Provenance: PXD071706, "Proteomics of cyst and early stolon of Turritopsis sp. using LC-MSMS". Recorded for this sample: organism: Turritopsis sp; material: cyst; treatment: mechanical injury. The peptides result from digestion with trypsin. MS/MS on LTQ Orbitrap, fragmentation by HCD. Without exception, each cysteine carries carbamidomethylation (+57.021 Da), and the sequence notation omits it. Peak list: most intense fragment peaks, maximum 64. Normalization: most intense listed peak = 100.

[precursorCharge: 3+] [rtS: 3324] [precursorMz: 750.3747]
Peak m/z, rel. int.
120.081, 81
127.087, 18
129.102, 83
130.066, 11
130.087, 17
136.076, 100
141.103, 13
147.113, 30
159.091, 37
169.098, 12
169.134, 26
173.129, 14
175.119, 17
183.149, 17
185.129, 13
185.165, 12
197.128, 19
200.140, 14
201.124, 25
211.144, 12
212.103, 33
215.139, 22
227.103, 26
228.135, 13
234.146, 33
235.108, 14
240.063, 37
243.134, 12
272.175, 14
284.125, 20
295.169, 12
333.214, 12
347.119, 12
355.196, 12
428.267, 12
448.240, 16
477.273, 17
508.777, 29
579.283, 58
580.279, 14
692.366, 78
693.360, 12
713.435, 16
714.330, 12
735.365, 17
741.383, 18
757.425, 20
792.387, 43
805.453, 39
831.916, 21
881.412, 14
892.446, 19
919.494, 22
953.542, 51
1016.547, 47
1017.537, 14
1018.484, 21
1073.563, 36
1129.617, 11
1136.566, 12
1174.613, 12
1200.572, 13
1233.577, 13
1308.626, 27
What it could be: {"KIWCFGPEGTGPNLMIDVSK": "98%"}
PTMs: only the fixed ones; Calculated mass: 2248.1020 Da; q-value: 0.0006; Observed mass: 2248.102 Da; Residues whose order the peaks leave open: K1-W3, C4-F5, P7-E8, M15-I16
Fragment assignments: 147.113 [y1], 234.146 [y2], 333.214 [y3], 448.240 [y4], 692.366 [y6], 805.453 [y7], 919.494 [y8], 1016.547 [y9], 508.777 [y9++], 1073.563 [y10], 1174.613 [y11], 428.267 [b3], 735.365 [b5], 792.387 [b6], 1018.484 [b8], 1233.577 [b11], 129.102 [y1-H2O], 130.087 [y1-NH3], 714.330 [b13-NH3++], 892.446 [b16-H2O++], 284.125 [int. GPE], 120.081 [imm(F)], 159.091 [imm(W)]